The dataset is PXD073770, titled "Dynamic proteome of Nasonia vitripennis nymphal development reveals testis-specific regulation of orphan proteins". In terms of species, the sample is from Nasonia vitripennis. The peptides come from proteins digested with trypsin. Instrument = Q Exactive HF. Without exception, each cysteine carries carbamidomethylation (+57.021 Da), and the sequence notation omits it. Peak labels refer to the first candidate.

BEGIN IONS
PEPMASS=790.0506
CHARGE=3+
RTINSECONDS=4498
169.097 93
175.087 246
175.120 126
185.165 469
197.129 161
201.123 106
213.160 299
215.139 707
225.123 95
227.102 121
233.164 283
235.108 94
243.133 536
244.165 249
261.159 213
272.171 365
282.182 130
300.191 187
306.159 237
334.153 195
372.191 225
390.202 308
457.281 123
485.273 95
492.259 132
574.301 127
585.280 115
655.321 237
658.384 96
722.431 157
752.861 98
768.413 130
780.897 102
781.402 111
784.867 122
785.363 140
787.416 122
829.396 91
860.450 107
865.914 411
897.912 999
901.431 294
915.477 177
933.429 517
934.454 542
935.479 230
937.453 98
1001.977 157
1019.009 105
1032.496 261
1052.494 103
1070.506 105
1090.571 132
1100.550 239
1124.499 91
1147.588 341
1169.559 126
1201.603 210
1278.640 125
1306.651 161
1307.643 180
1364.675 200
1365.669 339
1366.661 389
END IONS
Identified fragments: 215.139 a2, 225.123 b2-H2O, 243.133 b2, 282.182 int. IAP, 372.191 b3-H2O, 390.202 b3, 485.273 b4-H2O, 492.259 y4, 655.321 y5, 752.861 y13-CH4SO^2, 768.413 y6, 784.867 y13^2, 785.363 y13^2 13C, 865.914 y15-CH4SO^2, 897.912 y15^2, 901.431 y16-CH4SO^2, 915.477 y7, 933.429 y16^2, 1100.550 y9, 1201.603 y10, 1364.675 y11
Top candidate: ELFIAPEGM[Oxidation]YTGQFLYCGKK 99%
Modified residues: oxidation on M9 | Chemical formula: C109H162N24O31S2 | Theoretical neutral mass: 2367.1279 Da | Intensity explained: 43% | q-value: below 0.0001 | Taxon: Nasonia vitripennis